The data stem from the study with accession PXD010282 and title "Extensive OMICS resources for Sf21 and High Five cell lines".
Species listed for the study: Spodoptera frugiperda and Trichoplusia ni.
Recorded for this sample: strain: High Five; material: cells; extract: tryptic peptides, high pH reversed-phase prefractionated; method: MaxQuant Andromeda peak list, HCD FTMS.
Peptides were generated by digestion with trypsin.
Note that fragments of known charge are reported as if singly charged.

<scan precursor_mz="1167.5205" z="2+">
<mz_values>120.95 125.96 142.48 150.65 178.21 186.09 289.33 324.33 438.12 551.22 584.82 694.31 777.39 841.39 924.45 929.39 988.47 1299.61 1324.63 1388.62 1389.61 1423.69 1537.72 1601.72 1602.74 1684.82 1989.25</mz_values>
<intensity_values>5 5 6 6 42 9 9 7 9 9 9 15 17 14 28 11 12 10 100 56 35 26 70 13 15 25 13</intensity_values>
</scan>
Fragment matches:
- y6, 694.31
- y7, 841.39
- y8, 988.47
- y12, 1388.62
- y14, 1601.72
- y7-64, 777.39
- y8-64, 924.45
- y13-64, 1423.69
- y14-64, 1537.72
- b9-17, 929.39
What it could be:
1) GDNADLFNVGDEVFFTGDVM[Oxidation]R	90%
PTMs: oxidation on M20 | Calculated mass: 2333.0270 Da | Matched intensity: 46% | Protein match: Uncharacterized protein LOC113492085 (LOC113492085, A0A7E5VA75) | Species: Trichoplusia ni | Measured neutral mass: 2333.026 Da